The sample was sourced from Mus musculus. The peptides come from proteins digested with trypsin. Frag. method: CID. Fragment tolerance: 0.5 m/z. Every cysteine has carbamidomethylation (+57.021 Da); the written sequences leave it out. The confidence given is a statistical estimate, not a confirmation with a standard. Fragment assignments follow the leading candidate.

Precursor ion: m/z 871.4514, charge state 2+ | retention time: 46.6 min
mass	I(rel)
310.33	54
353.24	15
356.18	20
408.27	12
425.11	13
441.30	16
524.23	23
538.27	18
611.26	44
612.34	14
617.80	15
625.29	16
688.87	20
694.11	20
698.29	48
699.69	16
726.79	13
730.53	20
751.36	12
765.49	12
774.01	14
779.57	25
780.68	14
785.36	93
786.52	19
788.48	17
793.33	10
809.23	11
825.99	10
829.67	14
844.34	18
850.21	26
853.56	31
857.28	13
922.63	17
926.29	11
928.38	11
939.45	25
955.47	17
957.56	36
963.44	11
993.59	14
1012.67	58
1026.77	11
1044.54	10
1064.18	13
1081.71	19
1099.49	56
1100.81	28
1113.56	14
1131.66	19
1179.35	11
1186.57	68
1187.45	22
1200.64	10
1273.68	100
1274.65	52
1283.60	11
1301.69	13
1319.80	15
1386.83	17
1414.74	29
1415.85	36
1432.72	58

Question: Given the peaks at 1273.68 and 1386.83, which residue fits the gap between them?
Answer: It works out to 113.15, which fits leucine or isoleucine (L/I) (residue mass 113.08).

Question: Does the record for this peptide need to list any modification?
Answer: The answer is no.

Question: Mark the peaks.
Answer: 310.33 = y2 +KY, 524.23 = y4 +TI, 611.26 = y5 +S, 698.29 = y6 +S, 785.36 = y7 +S, 955.47 = y9 +GL, 1012.67 = y10 +G, 1099.49 = y11 +S, 1186.57 = y12 +S, 1273.68 = y13 +S, 1386.83 = y14 +L, 694.11 = y14^2+, 779.57 = y17^2+ +GGG, 356.18 = b5, 730.53 = b9, 844.34 = b11 +GG, 957.56 = b12 +L, 1044.54 = b13 +S, 1131.66 = b14 +S, 1319.80 = b16 +ST, 1432.72 = b17 +I, 538.27 = b7-H2O, 625.29 = b8-H2O, 939.45 = b12-H2O, 1113.56 = b14-H2O, 1200.64 = b15-H2O, 1301.69 = b16-H2O, 1414.74 = b17-H2O, 441.30 = a6, 612.34 = y5 iso1, 786.52 = y7 iso1, 1187.45 = y12 iso1, 1274.65 = y13 iso1

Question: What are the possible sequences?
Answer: AIGGGLSSSGGLSSSTIKY, 99%

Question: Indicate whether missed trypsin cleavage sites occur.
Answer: Yes, 1; the enzyme did not cut after K18.

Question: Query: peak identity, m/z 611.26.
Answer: The peak at m/z 611.26 is the ion y5, which here means the last 5 residues (STIKY), charge 1+.

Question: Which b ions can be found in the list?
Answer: b5, b9, b11, b12, b13, b14, b16 and b17.